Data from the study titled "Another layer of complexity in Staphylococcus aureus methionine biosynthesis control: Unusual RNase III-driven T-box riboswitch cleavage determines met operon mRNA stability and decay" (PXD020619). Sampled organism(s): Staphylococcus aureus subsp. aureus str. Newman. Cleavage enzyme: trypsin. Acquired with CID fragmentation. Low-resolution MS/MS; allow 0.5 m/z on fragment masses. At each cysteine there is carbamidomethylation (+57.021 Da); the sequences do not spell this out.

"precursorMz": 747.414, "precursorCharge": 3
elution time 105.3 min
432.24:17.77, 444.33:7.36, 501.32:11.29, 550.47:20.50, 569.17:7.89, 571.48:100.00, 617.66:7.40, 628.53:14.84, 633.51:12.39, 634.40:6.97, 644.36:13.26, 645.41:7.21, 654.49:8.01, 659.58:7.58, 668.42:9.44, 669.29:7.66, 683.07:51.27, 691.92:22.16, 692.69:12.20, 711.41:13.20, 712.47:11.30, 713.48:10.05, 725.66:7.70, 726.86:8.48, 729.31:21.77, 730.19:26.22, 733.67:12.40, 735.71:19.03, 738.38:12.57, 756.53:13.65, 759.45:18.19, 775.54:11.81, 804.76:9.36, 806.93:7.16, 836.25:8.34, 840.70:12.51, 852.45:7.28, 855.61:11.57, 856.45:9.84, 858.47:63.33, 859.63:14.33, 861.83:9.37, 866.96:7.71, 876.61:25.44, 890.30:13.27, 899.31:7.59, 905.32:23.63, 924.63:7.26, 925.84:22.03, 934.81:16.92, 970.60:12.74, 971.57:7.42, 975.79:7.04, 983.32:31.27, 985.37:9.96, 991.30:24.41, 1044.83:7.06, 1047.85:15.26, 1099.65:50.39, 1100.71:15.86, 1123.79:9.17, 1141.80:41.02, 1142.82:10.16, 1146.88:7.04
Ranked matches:
- RFQPVQVDEPSVVDTVAILK	99%
Chemical formula: C101H166N26O31 | Monoisotopic mass: 2239.2212 Da | Intensity explained: 62% | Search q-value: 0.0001 | Organism: Staphylococcus aureus | Measured neutral mass: 2239.220 Da | Stretches of unproven order: R1-Q3, P4-V5, S11-V12, T15-V16
Assigned peaks:
432.24:17.77 "b3+", 444.33:7.36 "y4+", 501.32:11.29 "?", 550.47:20.50 "b9++", 569.17:7.89 "?", 571.48:100.00 "y11++", 617.66:7.40 "?", 628.53:14.84 "b5+", 633.51:12.39 "b11-H2O++", 634.40:6.97 "?", 644.36:13.26 "y6+", 645.41:7.21 "y6+ M+1", 654.49:8.01 "?", 659.58:7.58 "?", 668.42:9.44 "?", 669.29:7.66 "?", 683.07:51.27 "b12-H2O++", 691.92:22.16 "b12++", 692.69:12.20 "?", 711.41:13.20 "?", 712.47:11.30 "?", 713.48:10.05 "?", 725.66:7.70 "?", 726.86:8.48 "?", 729.31:21.77 "?", 730.19:26.22 "?", 733.67:12.40 "?", 735.71:19.03 "?", 738.38:12.57 "b6-H2O+", 756.53:13.65 "b6+", 759.45:18.19 "y7+", 775.54:11.81 "?", 804.76:9.36 "?", 806.93:7.16 "y15++", 836.25:8.34 "?", 840.70:12.51 "b15-H2O++ or y8-H2O+", 852.45:7.28 "?", 855.61:11.57 "b7+", 856.45:9.84 "?", 858.47:63.33 "y8+", 859.63:14.33 "y8+ M+1", 861.83:9.37 "?", 866.96:7.71 "?", 876.61:25.44 "?", 890.30:13.27 "?", 899.31:7.59 "b16++", 905.32:23.63 "y17++", 924.63:7.26 "?", 925.84:22.03 "?", 934.81:16.92 "b17++", 970.60:12.74 "b8+", 971.57:7.42 "b8+ M+1", 975.79:7.04 "?", 983.32:31.27 "?", 985.37:9.96 "?", 991.30:24.41 "b18++", 1044.83:7.06 "y10+", 1047.85:15.26 "b19++", 1099.65:50.39 "b9+", 1100.71:15.86 "b9+ M+1", 1123.79:9.17 "?", 1141.80:41.02 "y11+", 1142.82:10.16 "y11+ M+1", 1146.88:7.04 "?"